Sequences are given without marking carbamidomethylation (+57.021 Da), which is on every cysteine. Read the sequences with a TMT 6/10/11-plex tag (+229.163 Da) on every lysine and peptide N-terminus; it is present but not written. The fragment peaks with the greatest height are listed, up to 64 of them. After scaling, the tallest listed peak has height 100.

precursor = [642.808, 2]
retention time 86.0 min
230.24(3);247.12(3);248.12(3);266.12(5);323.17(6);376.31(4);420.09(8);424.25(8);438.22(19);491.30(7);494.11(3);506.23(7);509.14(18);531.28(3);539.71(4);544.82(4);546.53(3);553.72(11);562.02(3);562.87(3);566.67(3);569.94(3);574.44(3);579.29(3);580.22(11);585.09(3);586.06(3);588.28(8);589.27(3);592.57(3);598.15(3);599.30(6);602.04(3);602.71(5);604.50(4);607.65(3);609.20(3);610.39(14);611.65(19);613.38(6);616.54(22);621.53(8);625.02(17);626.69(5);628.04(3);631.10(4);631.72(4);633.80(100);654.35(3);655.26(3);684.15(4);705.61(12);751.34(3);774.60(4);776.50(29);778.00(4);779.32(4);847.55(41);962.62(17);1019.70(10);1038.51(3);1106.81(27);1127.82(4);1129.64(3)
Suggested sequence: YLQAAADGSC (near certain, 99%)
PTMs: only the fixed ones
Bonds covered: 7 of 9
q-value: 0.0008
From protein: Fascin-like domain-containing protein (PAPYR_8497, A0ABQ8UF56)
Organism: Paratrimastix pyriformis
Neutral mass: 1283.601 Da
Specificity: one end was not made by the enzyme
Ion assignments:
230.24(3) [?];247.12(3) [?];248.12(3) [y_2-H2O];266.12(5) [y_2];323.17(6) [y_3];376.31(4) [?];420.09(8) [y_4-H2O];424.25(8) [?];438.22(19) [y_4];491.30(7) [y_5-H2O];494.11(3) [?];506.23(7) [?];509.14(18) [y_5];531.28(3) [?];539.71(4) [?];544.82(4) [?];546.53(3) [?];553.72(11) [?];562.02(3) [?];562.87(3) [?];566.67(3) [?];569.94(3) [?];574.44(3) [?];579.29(3) [?];580.22(11) [y_6];585.09(3) [?];586.06(3) [?];588.28(8) [?];589.27(3) [?];592.57(3) [?];598.15(3) [?];599.30(6) [?];602.04(3) [?];602.71(5) [?];604.50(4) [?];607.65(3) [?];609.20(3) [?];610.39(14) [?];611.65(19) [?];613.38(6) [?];616.54(22) [b_3-H2O];621.53(8) [?];625.02(17) [?];626.69(5) [?];628.04(3) [?];631.10(4) [?];631.72(4) [?];633.80(100) [prec-H2O++];654.35(3) [?];655.26(3) [?];684.15(4) [?];705.61(12) [b_4];751.34(3) [?];774.60(4) [?];776.50(29) [b_5];778.00(4) [?];779.32(4) [y_8];847.55(41) [b_6];962.62(17) [b_7];1019.70(10) [b_8];1038.51(3) [?];1106.81(27) [b_9];1127.82(4) [?];1129.64(3) [?]

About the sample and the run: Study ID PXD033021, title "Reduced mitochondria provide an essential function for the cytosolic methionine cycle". Derived from Paratrimastix pyriformis. Experimental condition: material: cells; tmt channels: differential centrifugation subcellular fractions (LOPIT). Proteins were subjected to digestion with trypsin. Mass spectrometer: Orbitrap Fusion. Fragmentation method: CID. Expect fragment mass errors of up to 0.5 m/z.